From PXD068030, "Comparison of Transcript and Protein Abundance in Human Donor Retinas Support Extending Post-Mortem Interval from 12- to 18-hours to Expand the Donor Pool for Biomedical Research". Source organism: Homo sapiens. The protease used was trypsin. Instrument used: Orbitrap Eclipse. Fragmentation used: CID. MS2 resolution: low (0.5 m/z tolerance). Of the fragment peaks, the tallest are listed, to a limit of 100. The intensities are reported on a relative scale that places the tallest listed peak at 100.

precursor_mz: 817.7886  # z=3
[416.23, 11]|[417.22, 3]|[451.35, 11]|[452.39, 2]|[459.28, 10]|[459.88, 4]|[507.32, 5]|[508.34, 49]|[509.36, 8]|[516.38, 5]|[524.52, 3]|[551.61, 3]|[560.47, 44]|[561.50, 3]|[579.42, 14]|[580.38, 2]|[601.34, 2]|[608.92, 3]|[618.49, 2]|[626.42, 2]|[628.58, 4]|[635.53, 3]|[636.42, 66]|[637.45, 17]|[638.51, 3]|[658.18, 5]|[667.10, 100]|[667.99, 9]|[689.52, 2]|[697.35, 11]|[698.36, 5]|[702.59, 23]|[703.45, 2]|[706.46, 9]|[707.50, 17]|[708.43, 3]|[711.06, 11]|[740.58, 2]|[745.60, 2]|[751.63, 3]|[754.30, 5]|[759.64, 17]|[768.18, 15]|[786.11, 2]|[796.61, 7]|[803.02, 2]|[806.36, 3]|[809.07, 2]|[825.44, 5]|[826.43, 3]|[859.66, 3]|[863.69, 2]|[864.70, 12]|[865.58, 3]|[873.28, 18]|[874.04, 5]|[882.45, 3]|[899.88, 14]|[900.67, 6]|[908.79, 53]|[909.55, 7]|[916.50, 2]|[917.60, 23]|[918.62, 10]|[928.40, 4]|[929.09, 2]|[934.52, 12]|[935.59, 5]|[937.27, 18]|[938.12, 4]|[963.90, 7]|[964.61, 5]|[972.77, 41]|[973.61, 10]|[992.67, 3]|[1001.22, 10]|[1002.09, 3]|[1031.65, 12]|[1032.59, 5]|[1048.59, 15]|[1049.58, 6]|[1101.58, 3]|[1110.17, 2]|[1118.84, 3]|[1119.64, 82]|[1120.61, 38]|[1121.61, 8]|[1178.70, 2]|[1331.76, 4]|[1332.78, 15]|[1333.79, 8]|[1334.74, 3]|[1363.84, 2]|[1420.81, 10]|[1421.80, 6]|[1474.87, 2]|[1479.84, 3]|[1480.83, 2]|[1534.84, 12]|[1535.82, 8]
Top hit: (tmtpro)-SQSVDINAPGFNPLAGAGK(tmtpro) - 99%
Modifications: a TMTpro tag on the N-terminus and a TMTpro tag on K19; Mass error: +1.0 ppm; Matched intensity: 77%; Protein match: Oxidation resistance protein 1 (OXR1, Q8N573); Residues: 14-32; Protein's organism: Homo sapiens; Residues the ladder does not order: S1-V4, D5-I6, P13-L14
Annotated peaks:
451.35	y1
508.34	y2
579.42	y3
636.42	y4
707.50	y5
917.60	y7
459.28	y7(2+)
1031.65	y8
1178.70	y9
1332.78	y11
667.10	y11(2+)
702.59	y12(2+)
759.64	y13(2+)
706.46	b4
934.52	b6
1048.59	b7
1119.64	b8
560.47	b8(2+)
608.92	b9(2+)
1420.81	b11
711.06	b11(2+)
1534.84	b12
768.18	b12(2+)
908.79	b15(2+)
937.27	b16(2+)
972.77	b17(2+)
1001.22	b18(2+)
916.50	b6-18
1101.58	b8-18
864.70	y15-18(2+) or b14-17(2+)
873.28	b14(2+) or y15(2+)
452.39	y1+i
509.36	y2+i
580.38	y3+i
708.43	y5+i
918.62	y7+i
935.59	b6+i
1032.59	y8+i
1049.58	b7+i
1120.61	b8+i
1333.79	y11+i
1421.80	b11+i
1535.82	b12+i